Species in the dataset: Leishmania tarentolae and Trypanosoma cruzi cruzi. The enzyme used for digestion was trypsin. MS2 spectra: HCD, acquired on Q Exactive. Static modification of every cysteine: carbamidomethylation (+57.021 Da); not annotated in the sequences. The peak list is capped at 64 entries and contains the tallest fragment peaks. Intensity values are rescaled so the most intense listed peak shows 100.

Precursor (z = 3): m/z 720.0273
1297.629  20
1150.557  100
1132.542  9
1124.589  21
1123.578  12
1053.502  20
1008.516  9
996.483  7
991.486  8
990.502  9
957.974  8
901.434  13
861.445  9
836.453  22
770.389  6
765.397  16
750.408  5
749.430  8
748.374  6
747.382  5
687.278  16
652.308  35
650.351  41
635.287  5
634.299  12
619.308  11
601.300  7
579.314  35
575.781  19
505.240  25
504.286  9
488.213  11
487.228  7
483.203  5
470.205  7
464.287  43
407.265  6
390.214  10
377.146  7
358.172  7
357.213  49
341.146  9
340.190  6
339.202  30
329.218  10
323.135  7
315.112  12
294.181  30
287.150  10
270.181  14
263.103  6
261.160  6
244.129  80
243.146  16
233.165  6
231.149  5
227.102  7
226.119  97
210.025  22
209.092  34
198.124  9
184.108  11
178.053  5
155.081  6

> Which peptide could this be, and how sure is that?
DKIFDNKFPGCSVAN[+0.9840]GLFK (confidence 0.99)

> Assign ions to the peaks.
1150.56 y_11
226.12 b_2-H2O
244.13 b_2
357.21 b_3
464.29 y_4
650.35 y_6
579.31 y_5
339.20 b_3-H2O
294.18 y_2
505.24 int. FDNK
836.45 y_8
1053.50 y_10
1297.63 y_12
575.78 y_11(2+)
243.15 int. NK
901.43 y_16(2+)
315.11 int. PGC
619.31 b_5
390.21 int. NKF
329.22 a_3
1008.52 b_8
1132.54 y_11-H2O
861.45 b_7
504.29 b_4
990.50 b_8-H2O
957.97 y_17(2+)
991.49 b_8-NH3
996.48 y_9
377.15 int. FDN
227.10 b_2-NH3
358.17 b_6-H2O(2+)
601.30 b_5-H2O
155.08 int. PG
340.19 b_3-NH3
770.39 y_14(2+)
261.16 int. IF
263.10 int. FD
233.17 int. IF-CO
407.27 y_3

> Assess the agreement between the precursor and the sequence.
The computed m/z is 720.0261; the error is therefore +1.7 ppm.